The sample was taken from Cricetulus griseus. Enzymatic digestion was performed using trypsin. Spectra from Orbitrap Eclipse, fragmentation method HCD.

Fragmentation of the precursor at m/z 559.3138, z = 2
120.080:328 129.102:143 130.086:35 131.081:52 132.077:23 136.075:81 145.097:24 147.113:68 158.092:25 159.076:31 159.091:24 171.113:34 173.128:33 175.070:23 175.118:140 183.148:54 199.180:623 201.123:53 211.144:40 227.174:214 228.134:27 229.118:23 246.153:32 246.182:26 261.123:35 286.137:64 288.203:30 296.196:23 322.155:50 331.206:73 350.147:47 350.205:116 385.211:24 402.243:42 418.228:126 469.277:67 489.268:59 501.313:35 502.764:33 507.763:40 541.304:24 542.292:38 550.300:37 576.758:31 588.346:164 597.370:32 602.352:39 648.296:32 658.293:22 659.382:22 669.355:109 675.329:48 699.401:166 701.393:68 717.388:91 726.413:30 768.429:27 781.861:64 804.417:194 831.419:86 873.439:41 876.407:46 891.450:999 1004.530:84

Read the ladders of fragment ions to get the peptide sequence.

Precursor m/z 559.3138 at 2+ works out to 1116.613 Da neutral mass.

Reading the y ions from the C-terminus, with water plus a proton (19.018) as the start:
y1 175.118: +156.100 = R
y2 288.203: +113.085 = L/I
y3 402.243: +114.040 = N
y4 501.313: +99.070 = V
y5 588.346: +87.033 = S
y6 717.388: +129.042 = E
y7 804.417: +87.029 = S
y8 891.450: +87.033 = S
y9 1004.530: +113.080 = L/I
Final y -> MH+: 113.09 = L/I

LLSSESVNLR is the matched peptide, and its calculated mass is 1116.614 Da. The masses do not tell L from I, so that choice is not read from the ladders.

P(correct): 99%
Matched peaks: 891.450 y8, 199.180 a2, 227.174 b2, 804.417 y7, 588.346 y5, 175.118 y1, 717.388 y6, 1004.530 y9, 201.123 internal LS, 402.243 y3, 873.439 y8-H2O, 501.313 y4, 173.128 internal LS-CO, 288.203 y2, 228.134 internal NL, 158.092 y1-NH3, 175.070 internal SS, 296.196 b3-H2O